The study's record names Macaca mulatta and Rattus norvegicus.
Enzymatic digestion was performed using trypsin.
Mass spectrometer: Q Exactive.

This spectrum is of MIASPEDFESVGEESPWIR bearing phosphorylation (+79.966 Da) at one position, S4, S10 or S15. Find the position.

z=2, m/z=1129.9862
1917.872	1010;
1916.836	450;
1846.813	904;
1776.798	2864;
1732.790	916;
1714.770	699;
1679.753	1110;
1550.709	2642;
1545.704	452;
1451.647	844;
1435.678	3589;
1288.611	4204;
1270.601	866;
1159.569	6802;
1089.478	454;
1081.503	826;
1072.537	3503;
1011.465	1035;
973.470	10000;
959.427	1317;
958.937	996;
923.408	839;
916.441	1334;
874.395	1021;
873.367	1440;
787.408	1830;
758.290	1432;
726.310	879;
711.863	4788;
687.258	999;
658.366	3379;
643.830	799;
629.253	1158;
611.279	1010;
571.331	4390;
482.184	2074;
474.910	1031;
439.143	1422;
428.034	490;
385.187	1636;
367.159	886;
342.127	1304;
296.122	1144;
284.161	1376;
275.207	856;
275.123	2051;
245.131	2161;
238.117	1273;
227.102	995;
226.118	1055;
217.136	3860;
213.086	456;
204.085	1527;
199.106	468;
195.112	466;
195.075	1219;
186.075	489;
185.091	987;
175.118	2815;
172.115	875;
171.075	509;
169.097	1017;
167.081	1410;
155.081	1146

The residue carrying it is S4: MIAS(+79.97)PEDFESVGEESPWIR. The fragment evidence, y10 at 1159.569, y11 at 1288.611 and y12 at 1435.678, agrees with S4 but not with S10. The modification must be on S4, not on S15, to fit y8 at 973.470, y10 at 1159.569 and y11 at 1288.611.

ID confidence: secure
Labelled peaks:
167.08: internal SP-H2O
175.12: y1
185.09: internal SP
199.11: internal PE-CO
217.14: a2
227.10: internal PE
245.13: b2
342.13: internal PED
385.19: b4-H3PO4
571.33: y4
611.28: b6-H3PO4
658.37: y5
726.31: b7-H3PO4
787.41: y6
916.44: y7
923.41: y16-H3PO4++
958.94: y17-H3PO4++
973.47: y8
1072.54: y9
1159.57: y10
1270.60: y11-H2O
1288.61: y11
1435.68: y12
1550.71: y13
1679.75: y14
1776.80: y15